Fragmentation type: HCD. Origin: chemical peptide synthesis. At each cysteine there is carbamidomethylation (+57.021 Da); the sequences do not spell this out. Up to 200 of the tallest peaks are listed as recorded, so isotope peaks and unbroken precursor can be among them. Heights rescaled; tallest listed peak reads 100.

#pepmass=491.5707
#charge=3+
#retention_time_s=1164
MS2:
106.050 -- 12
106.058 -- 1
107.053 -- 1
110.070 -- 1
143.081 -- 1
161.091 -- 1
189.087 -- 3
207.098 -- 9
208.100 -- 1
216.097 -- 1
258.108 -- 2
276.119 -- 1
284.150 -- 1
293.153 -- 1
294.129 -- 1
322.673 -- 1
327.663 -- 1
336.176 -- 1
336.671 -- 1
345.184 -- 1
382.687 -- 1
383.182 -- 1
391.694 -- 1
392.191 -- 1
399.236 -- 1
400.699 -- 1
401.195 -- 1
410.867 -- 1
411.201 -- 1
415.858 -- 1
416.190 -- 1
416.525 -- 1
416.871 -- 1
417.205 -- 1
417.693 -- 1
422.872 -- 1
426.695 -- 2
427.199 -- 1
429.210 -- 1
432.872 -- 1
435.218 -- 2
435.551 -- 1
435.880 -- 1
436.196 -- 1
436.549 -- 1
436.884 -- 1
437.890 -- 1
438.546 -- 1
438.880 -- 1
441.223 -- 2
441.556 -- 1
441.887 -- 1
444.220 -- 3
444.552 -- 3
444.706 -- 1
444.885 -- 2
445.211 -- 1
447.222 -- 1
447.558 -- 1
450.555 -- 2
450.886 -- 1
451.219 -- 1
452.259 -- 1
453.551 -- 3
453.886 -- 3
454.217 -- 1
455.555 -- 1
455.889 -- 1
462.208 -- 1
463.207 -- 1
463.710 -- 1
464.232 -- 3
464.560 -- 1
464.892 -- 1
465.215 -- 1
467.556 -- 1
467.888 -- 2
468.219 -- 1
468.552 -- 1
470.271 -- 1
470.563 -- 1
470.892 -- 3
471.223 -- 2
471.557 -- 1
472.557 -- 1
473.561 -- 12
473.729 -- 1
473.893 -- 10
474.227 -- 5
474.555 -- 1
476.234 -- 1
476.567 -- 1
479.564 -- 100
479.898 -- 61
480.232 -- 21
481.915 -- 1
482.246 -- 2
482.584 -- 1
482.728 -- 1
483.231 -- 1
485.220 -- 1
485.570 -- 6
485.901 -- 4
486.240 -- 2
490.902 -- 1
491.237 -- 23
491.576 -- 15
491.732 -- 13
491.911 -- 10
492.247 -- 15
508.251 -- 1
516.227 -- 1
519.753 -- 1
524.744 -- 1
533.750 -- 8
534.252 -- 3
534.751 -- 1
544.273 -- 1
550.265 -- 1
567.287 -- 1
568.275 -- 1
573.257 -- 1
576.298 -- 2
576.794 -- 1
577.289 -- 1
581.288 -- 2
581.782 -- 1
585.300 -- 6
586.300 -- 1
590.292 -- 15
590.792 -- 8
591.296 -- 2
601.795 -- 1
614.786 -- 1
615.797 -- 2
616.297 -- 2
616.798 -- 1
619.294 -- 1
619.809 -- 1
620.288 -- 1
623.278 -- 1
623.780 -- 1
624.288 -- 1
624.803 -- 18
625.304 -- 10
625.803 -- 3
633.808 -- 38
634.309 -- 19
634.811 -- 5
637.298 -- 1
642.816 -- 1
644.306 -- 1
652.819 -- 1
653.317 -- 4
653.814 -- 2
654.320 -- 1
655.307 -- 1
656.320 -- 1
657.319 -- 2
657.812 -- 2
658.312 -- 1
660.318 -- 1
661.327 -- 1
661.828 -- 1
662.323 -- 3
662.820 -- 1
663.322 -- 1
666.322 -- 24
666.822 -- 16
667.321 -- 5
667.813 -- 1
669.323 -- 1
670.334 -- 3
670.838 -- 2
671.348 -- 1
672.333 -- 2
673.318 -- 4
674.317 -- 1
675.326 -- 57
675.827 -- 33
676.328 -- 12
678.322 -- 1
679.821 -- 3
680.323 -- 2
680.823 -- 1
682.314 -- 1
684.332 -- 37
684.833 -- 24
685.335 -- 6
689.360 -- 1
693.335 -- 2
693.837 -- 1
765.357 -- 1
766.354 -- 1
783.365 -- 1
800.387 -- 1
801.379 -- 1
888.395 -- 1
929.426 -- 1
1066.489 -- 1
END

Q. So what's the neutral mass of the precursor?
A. Neutral mass = 3 × (m/z − 1.00728) = 1471.690 Da.

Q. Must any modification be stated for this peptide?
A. No.

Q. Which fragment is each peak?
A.
* 106.050 = y1
* 107.053 = y1 isotope
* 110.070 = Imm-H
* 189.087 = y2-H2O
* 207.098 = y2
* 208.100 = y2 isotope
* 216.097 = internal SQ
* 258.108 = internal QE
* 276.119 = y3-H2O
* 284.150 = b5-H2O++
* 293.153 = b5++
* 294.129 = y3
* 327.663 = b6-H2O++
* 336.671 = b6++
* 391.694 = b7-H2O++
* 399.236 = b3
* 400.699 = b7++
* 401.195 = y7++
* 436.196 = y8-NH3++
* 444.706 = y8++
* 445.211 = y8++ isotope
* 452.259 = b4-H2O
* 470.271 = b4
* 485.570 = p-H2O+++
* 485.901 = p-H2O+++ isotope
* 486.240 = p-H2O+++ 2nd isotope
* 508.251 = internal QEHI
* 524.744 = b9-H2O++
* 533.750 = b9++
* 534.252 = b9++ isotope
* 534.751 = b9++ 2nd isotope
* 544.273 = y5
* 567.287 = b5-H2O
* 568.275 = b5-NH3
* 581.288 = b10-H2O++
* 581.782 = b10-NH3++
* 585.300 = b5
* 586.300 = b5 isotope
* 590.292 = b10++
* 590.792 = b10++ isotope
* 591.296 = b10++ 2nd isotope
* 624.803 = b11-H2O++
* 625.304 = b11-H2O++ isotope
* 625.803 = b11-H2O++ 2nd isotope
* 633.808 = b11++
* 634.309 = b11++ isotope
* 634.811 = b11++ 2nd isotope
* 655.307 = b6-NH3
* 672.333 = b6
* 673.318 = y6
* 674.317 = y6 isotope
* 675.326 = b12-H2O++
* 675.827 = b12-H2O++ isotope
* 676.328 = b12-H2O++ 2nd isotope
* 684.332 = b12++
* 684.833 = b12++ isotope
* 685.335 = b12++ 2nd isotope
* 783.365 = b7-NH3
* 800.387 = b7
* 801.379 = y7
* 929.426 = b8
* 1066.489 = b9

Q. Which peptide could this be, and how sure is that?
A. ERIADSQEHISTS, almost certain

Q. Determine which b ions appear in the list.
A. b3, b4, b5, b6, b7, b8, b9, b10, b11 and b12.